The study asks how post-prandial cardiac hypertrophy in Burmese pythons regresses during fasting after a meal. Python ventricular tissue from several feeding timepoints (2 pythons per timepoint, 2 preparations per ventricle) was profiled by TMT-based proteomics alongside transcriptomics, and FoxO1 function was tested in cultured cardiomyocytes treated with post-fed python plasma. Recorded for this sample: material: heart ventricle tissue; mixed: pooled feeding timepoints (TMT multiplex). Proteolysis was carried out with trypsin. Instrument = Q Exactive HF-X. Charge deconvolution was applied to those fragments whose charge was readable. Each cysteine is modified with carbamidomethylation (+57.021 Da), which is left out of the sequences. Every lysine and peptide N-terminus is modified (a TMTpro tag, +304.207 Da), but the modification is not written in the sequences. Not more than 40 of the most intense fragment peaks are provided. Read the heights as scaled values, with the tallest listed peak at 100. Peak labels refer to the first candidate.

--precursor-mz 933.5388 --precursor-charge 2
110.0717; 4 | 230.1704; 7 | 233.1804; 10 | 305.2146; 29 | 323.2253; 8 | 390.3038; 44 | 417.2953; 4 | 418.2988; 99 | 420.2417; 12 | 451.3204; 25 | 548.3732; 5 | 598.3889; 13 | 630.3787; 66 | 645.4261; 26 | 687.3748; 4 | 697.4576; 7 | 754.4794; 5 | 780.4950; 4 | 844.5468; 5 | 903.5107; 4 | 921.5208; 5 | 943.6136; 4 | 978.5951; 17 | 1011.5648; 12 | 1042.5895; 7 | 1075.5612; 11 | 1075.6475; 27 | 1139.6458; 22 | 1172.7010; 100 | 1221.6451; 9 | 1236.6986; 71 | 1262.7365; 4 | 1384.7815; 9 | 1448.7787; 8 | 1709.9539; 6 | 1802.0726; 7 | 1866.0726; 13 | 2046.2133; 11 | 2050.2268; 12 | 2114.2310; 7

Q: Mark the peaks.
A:
451.3204  y1 +K
598.3889  y2 +F
697.4576  y3 +V
1042.5895  y6 +PTM[+15.9949]
1139.6458  y7 +P
1236.6986  y8 +P
1448.7787  y10 +PD
418.2988  b1 +I
630.3787  b3 +PD
780.4950  y4-CH4SO
978.5951  y6-CH4SO
1075.6475  y7-CH4SO
1172.7010  y8-CH4SO
1384.7815  y10-CH4SO
390.3038  a1
1866.0726  prec
305.2146  cleaved tag

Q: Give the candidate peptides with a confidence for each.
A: IPDPPPTM[+15.9949]VFK (99%)